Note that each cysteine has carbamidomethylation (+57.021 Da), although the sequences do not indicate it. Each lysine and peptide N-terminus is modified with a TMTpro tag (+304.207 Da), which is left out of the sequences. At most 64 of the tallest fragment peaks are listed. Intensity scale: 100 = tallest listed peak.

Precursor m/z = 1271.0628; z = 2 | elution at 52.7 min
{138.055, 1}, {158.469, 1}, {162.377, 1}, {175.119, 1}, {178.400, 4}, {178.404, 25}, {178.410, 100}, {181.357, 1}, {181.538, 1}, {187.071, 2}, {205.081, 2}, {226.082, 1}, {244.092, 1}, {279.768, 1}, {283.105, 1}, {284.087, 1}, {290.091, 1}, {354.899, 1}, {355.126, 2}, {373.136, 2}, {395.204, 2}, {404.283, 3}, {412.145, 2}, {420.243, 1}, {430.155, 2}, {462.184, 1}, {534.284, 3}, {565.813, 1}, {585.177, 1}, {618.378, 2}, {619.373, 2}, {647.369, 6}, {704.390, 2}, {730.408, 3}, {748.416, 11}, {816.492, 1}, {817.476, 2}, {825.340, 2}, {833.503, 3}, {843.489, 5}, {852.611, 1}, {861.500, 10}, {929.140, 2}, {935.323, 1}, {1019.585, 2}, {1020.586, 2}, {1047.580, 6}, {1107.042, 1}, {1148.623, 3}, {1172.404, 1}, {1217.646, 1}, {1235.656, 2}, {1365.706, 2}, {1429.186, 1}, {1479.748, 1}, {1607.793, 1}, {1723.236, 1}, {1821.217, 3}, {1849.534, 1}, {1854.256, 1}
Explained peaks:
ion	m/z
b4	748.416
b5	861.500
b3	647.369
b6	1047.580
b5-H2O	843.489
b7	1148.623
b4-H2O	730.408
a5	833.503
b2	534.284
y2	205.081
a3	619.373
internal-QGDE	430.155
y4-H2O	373.136
a6	1019.585
b8	1235.656
y2-H2O	187.071
b1	420.243
internal-GDA	244.092
y5	462.184
b8-H2O	1217.646
y10	935.323
Top hit: DNLTLWTSENQGDEGDAGEGE
Match confidence: 99%
Modified residues: only the fixed ones
Error: -0.0 ppm
Cleavages seen: 11 of 20
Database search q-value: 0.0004
Organism: Homo sapiens
Specificity: one end was not made by the enzyme

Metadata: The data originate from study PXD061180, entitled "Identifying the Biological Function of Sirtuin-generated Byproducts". Species sampled: Homo sapiens. Experimental condition: strain: HCT116; material: cell lysate; extract: soluble fraction after 48-58 °C heat gradient; multiplexed treatments: water control, O-acetyl-ADP-ribose, ADP-ribose, nicotinamide, NAD, AMP (1 mM each). Cleaved with trypsin. The instrument in this experiment was Orbitrap Fusion Lumos; ions were fragmented by HCD.